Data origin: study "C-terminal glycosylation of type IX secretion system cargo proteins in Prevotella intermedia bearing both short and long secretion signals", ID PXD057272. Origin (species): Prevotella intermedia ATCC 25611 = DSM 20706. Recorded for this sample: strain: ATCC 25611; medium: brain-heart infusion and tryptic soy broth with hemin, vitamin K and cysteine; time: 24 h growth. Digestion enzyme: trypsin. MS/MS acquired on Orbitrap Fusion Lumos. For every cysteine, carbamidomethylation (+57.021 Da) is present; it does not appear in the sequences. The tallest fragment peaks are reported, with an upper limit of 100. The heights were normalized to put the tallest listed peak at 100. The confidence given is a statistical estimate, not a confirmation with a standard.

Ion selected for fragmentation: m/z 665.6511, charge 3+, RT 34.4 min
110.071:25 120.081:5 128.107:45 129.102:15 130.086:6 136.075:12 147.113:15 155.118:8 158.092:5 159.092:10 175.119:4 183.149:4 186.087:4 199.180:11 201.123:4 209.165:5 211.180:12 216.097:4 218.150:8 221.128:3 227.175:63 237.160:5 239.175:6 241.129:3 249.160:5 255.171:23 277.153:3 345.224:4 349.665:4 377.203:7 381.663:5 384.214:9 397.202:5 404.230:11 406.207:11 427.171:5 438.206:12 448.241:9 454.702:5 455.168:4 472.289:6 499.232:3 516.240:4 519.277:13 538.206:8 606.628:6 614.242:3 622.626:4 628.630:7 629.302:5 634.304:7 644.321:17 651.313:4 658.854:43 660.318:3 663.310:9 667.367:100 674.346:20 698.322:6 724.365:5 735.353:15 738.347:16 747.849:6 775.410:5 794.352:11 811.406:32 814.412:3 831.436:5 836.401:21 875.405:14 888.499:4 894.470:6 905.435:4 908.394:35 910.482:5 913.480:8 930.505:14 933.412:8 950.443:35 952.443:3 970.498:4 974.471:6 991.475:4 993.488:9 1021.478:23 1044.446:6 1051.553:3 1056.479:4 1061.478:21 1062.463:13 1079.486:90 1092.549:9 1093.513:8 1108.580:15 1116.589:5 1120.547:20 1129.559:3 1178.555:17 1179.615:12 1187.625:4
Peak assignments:
- 651.313: y5
- 738.347: y6
- 875.405: y7
- 438.206: y7^2+
- 974.471: y8
- 516.240: b4
- 663.310: b5
- 794.352: b6
- 908.394: b7
- 454.702: b7^2+
- 1021.478: b8
- 1120.547: b9
- 629.302: b10^2+
- 472.289: y4-CH4SO
- 674.346: y6-CH4SO
- 811.406: y7-CH4SO
- 406.207: y7-CH4SO^2+
- 241.129: b2-NH3
- 993.488: a8
- 1092.549: a9
- 644.321: precursor-CH4SO^3+
- 110.071: imm. H
- 120.081: imm. F
ID: TREEFMNLVHSDTM[+15.9949]RI
Probability correct: 99%
PTMs: oxidation on M14; Molecular formula: C83H135N25O28S2; Calculated monoisotopic mass: 1993.9350 Da; Mass error: -1.8 ppm; Matched intensity: 25%; Residues whose order the peaks leave open: T1-E4, D12-I16